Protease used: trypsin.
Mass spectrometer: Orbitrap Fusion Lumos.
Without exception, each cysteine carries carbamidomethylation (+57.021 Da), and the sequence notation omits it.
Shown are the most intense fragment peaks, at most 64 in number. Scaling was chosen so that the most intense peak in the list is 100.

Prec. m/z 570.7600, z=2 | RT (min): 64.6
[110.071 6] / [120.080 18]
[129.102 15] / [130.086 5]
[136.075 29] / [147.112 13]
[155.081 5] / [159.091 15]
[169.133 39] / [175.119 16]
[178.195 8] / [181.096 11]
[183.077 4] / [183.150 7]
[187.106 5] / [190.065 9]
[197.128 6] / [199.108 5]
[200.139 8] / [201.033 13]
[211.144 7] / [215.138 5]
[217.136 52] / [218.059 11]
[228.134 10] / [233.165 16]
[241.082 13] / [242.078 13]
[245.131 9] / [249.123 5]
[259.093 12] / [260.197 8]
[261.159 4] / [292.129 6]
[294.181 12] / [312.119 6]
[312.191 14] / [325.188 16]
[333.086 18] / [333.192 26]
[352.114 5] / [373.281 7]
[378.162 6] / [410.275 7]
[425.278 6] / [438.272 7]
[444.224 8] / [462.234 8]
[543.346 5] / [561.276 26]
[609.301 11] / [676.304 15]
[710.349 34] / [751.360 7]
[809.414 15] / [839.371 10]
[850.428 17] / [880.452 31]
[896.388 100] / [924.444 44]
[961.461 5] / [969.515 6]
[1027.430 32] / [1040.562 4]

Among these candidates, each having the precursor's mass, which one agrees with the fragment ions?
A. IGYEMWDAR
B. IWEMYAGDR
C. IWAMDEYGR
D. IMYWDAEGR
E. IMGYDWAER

Candidate E: IMGYDWAER.

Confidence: 0.99
Fragment matches: 136.075: Imm-Y | 159.091: Imm-W | 175.119: y1+ | 217.136: a2+ | 245.131: b2+ | 561.276: y4+ | 676.304: y5+ | 839.371: y6+ | 896.388: y7+ | 1027.430: y8+
Probable second peptide in the scan: GCDVTFEWK [z=2] - 147.112: y1+ | 218.059: b2+ | 333.086: b3+ | 333.192: y2+ | 462.234: y3+ | 609.301: y4+ | 710.349: y5+ | 809.414: y6+ | 924.444: y7+